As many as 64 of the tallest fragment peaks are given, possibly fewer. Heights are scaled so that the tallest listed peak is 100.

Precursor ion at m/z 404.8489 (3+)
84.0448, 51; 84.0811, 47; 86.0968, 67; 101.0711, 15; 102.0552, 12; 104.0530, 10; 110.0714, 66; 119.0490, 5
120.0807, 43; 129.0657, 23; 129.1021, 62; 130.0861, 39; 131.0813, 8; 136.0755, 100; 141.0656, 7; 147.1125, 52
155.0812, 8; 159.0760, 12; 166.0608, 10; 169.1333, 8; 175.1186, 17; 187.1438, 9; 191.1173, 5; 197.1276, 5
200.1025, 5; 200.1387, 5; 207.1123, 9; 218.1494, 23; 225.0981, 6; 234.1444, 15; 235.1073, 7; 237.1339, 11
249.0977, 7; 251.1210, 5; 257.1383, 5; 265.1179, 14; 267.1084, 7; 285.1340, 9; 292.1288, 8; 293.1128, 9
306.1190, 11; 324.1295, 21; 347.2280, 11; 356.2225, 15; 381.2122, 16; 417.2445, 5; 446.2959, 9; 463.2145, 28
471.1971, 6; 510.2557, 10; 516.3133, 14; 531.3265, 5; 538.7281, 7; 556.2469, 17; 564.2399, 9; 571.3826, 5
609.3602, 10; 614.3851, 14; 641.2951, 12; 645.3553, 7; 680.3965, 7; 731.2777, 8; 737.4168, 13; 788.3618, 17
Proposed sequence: TGEHFMEYAK (0.99)
PTMs: none; Elemental formula: C54H77N13O17S; Theoretical neutral mass: 1211.5281 Da; Precursor error: -2.7 ppm; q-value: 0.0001; Protein: Biotin and thiamin synthesis associated (Cthe_0654, A3DD60); Species: Acetivibrio thermocellus; Neutral mass: 1211.525 Da; Residues whose order the peaks leave open: none
What each peak is: y1 (147.11), y2 (218.15), y3 (381.21), y4 (510.26), y5 (641.30), y6 (788.36), y7²⁺ (463.21), y9²⁺ (556.25), b2 (159.08), y1-H2O (129.10), y1-NH3 (130.09), y2-H2O (200.14), b2-H2O (141.07), a2 (131.08), YA-CO internal (207.11), YA internal (235.11), EH-H2O internal (249.10), HF-CO internal (257.14), EY-CO internal (265.12), EH internal (267.11), HF internal (285.13), EY internal (293.11), GEH-H2O internal (306.12), GEH internal (324.13), GEHF internal (471.20), immonium E-H2O (84.04), immonium K-NH3 (84.08), immonium E (102.06), immonium M (104.05), immonium H (110.07), immonium F (120.08), immonium Y (136.08)

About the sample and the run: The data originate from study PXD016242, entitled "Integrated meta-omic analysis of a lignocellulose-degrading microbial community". The sample: organism: SEM1b microbial consortium (Ruminiclostridium thermocellum, Coprothermobacter proteolyticus, Methanothermobacter thermautotrophicus and others); material: cells from culture; medium: spruce cellulose medium; time: 18 h. Digestion of the proteins employed trypsin. Mass spectrometer Q Exactive, fragmentation HCD.